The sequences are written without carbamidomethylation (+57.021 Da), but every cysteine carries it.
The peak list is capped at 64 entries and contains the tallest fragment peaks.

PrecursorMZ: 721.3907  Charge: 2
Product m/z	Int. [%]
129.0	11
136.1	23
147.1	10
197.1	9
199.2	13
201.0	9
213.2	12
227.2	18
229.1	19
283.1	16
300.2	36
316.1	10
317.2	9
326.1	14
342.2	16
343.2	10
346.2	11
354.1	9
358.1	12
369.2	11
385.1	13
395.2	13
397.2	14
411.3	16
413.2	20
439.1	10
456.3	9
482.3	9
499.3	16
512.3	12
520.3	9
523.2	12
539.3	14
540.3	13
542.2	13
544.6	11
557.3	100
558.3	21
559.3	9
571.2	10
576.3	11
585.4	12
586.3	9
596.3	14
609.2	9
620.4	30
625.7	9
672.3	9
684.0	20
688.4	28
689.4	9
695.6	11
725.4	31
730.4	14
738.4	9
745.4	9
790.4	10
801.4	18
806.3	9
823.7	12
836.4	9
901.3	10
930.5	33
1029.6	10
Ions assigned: 557.3 (y5), 300.2 (b3), 930.5 (y8), 688.4 (y6), 558.3 (y5 iso1), 413.2 (b4), 801.4 (y7), 539.3 (y5-H2O), 395.2 (b4-H2O), 512.3 (b5), 346.2 (y3), 147.1 (y1), 1029.6 (y9), 689.4 (y6 iso1)
Interpretation: ADLLVELMPNAQK
Estimated probability: 0.99
Mods: none
Calculated monoisotopic mass: 1440.7647 Da
Precursor mass error: +1.5 ppm
Matched intensity: 35%
Bonds covered: 8 of 12
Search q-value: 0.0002
Protein: Abhydrolase domain containing 14A-like (Tery_0781, Q117X2)
Position in protein: 162-174
Precursor neutral mass: 1440.767 Da

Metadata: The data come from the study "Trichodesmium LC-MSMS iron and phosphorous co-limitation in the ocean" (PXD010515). Material from Trichodesmium erythraeum IMS101 was analysed. Sample details: strain: IMS101. Peptides were generated by digestion with trypsin. The instrument was Orbitrap Fusion. Fragment masses are of low resolution, good to about 0.5 m/z.